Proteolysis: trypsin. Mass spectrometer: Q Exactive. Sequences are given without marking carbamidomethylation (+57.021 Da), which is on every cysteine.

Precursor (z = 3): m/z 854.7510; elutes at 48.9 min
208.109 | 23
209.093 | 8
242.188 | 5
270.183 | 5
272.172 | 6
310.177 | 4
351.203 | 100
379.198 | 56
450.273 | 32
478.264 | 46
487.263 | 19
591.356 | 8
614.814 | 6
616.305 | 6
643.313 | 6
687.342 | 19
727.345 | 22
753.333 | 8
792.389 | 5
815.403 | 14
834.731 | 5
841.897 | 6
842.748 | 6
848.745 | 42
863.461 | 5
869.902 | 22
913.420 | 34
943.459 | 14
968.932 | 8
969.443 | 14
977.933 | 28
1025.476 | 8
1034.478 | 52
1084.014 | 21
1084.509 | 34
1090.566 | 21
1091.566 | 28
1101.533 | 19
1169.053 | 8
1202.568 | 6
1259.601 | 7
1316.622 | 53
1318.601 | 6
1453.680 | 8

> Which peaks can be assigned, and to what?
272.172 y2 +PR, 487.263 y5 +GGT, 616.305 y6 +E, 687.342 y7 +A, 815.403 y8 +Q, 943.459 y10 +GA, 1101.533 y12 +GT, 1202.568 y13 +T, 1259.601 y14 +G, 1316.622 y15 +G, 1453.680 y16 +H, 727.345 y16^2, 869.902 y19^2 +GPM, 913.420 y20^2 +S, 977.933 y21^2 +E, 1034.478 y22^2 +L, 1084.014 y23^2 +V, 1084.509 y12-NH3, 968.932 y21-H2O^2, 1025.476 y22-H2O^2, 208.109 b2-H2O, 209.093 b2-NH3, 379.198 b4-NH3, 478.264 b5-NH3, 591.356 b6-NH3, 863.461 b9-H2O, 1091.566 b11-H2O, 614.814 b12-H2O^2, 848.745 parent-H2O^3, 270.183 internal GLV

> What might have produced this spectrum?
QPGLVLESGPMHGGTGTGAQAEGGTPR
Probability: 99%

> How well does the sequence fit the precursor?
Theoretical m/z 854.7504; mass error +0.7 ppm.

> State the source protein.
DNA polymerase III subunit epsilon (dnaQ, A1B5V5), residues 172 to 198.